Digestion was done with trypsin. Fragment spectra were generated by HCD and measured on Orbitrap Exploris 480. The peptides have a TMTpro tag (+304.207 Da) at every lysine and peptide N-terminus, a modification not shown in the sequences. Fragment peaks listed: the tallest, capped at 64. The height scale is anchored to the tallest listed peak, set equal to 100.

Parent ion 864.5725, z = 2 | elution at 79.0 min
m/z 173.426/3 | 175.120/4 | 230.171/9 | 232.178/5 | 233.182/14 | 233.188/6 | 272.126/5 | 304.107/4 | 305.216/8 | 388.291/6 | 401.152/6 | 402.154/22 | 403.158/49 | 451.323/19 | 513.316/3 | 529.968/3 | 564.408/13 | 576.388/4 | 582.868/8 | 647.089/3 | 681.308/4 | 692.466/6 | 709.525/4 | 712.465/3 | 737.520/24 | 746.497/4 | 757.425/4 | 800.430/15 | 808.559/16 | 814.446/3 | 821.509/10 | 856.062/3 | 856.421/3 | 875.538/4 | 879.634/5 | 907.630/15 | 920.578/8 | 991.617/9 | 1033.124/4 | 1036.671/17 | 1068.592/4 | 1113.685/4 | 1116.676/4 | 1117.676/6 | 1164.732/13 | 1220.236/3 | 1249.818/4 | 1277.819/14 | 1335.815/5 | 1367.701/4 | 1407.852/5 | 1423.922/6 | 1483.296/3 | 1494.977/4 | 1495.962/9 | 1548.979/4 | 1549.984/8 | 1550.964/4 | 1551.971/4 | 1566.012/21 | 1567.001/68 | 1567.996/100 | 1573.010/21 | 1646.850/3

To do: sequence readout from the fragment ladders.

The neutral mass of the precursor (m/z 864.5725, 2+) is 1727.130 Da.

y series (read from the C-terminus; start 19.018, water plus a proton):
y1 451.323: +432.305 = K(+304.21)
y2 564.408: +113.085 = L/I
y3 692.466: +128.058 = Q
y4 821.509: +129.043 = E
y5 920.578: +99.069 = V
y6 991.617: +71.039 = A
What remains between the final y ion and the whole peptide (MH+)? 736.52 = K(+304.21) with the terminal +304.21

Starting from a proton (1.007), the b series reads from the N-terminus:
b1 737.520: +736.513 = K(+304.21) with the terminal +304.21
b2 808.559: +71.039 = A
b3 907.630: +99.071 = V
b4 1036.671: +129.041 = E
b5 1164.732: +128.061 = Q
b6 1277.819: +113.087 = L/I
Taking water and the last b ion from MH+ leaves 432.31 = K(+304.21)

The peptide in the match is KAVEQLK, at 1727.113 Da by calculation. Caveat: nothing in these steps tells L from I.

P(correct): 0.99
Fragment assignments:
mz,ion
451.32,y1
564.41,y2
692.47,y3
821.51,y4
920.58,y5
991.62,y6
737.52,b1
808.56,b2
907.63,b3
1036.67,b4
1164.73,b5
582.87,b5^2
1277.82,b6
709.53,a1
879.63,a3
1249.82,a6
856.06,p-17^2
305.22,cleaved tag